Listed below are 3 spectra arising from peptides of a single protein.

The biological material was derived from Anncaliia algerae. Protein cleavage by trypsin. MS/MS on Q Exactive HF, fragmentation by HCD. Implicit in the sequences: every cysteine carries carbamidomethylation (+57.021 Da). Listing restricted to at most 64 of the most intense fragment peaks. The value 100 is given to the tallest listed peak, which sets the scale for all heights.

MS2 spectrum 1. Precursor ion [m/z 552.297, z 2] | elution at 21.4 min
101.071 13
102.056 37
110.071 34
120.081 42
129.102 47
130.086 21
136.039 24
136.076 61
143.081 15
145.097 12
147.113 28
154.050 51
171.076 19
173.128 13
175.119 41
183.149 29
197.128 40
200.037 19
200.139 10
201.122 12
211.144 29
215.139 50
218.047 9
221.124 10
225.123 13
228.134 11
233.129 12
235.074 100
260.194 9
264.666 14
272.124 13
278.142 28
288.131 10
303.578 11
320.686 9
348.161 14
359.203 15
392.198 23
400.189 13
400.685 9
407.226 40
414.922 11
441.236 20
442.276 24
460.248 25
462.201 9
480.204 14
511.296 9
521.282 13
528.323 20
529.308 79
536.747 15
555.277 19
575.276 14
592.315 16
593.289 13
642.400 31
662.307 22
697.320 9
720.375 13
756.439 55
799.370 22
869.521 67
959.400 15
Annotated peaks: [(171.076, "b_2-CH4SO"), (175.119, "y_1"), (235.074, "b_2"), (348.161, "b_3"), (442.276, "y_4"), (462.201, "b_4"), (511.296, "y_5-H2O"), (529.308, "y_5"), (575.276, "b_5"), (642.400, "y_6"), (662.307, "b_6"), (756.439, "y_7"), (869.521, "y_8")]
ID: SM(ox)INISPIGR, probability 0.99

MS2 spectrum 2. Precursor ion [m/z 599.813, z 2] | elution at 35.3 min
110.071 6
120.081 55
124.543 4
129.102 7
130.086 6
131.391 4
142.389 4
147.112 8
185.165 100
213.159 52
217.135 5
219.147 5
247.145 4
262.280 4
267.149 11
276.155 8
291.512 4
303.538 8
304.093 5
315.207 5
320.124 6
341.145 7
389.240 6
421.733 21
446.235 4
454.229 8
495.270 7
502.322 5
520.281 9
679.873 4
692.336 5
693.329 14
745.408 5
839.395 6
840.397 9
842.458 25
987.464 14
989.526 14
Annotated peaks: [(120.081, "Imm-F"), (129.102, "y_1-H2O"), (130.086, "y_1-NH3"), (147.112, "y_1"), (185.165, "a_2"), (213.159, "b_2"), (219.147, "int. VF-CO"), (247.145, "int. VF"), (276.155, "y_2"), (320.124, "int. FGD"), (389.240, "y_3"), (520.281, "y_4"), (839.395, "y_7")]
ID: IVFFGDMIEK, probability 0.99

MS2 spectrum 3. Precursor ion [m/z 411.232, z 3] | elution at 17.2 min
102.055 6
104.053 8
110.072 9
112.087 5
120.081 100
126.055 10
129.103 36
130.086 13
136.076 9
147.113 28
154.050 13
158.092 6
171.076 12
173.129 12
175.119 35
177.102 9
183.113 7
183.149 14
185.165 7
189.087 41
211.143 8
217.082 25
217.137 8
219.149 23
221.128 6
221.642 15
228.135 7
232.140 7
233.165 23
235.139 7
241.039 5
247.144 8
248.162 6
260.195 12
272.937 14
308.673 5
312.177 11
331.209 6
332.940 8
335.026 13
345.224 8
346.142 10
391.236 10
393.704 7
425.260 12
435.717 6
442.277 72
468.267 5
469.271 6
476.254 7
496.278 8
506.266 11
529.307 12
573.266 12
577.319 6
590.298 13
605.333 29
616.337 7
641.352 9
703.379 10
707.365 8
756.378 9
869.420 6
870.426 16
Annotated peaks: [(104.053, "Imm-M"), (112.087, "Imm-R-NH3"), (158.092, "y_1-NH3"), (175.119, "y_1"), (221.642, "y_4²⁺"), (232.140, "y_2"), (345.224, "y_3"), (346.142, "b_3-NH3"), (442.277, "y_4"), (476.254, "b_4"), (529.307, "y_5"), (573.266, "b_5-NH3"), (590.298, "b_5"), (703.379, "b_6")]
ID: KSM(ox)INISPIGR, probability 0.99

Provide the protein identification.
Phosphomannomutase (H312_01333, A0A059F234).

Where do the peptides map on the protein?
KSMINISPIGR (126-136), SMINISPIGR (127-136), IVFFGDMIEK (204-213).

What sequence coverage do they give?
Coverage: 21 of 249 residues, 8%.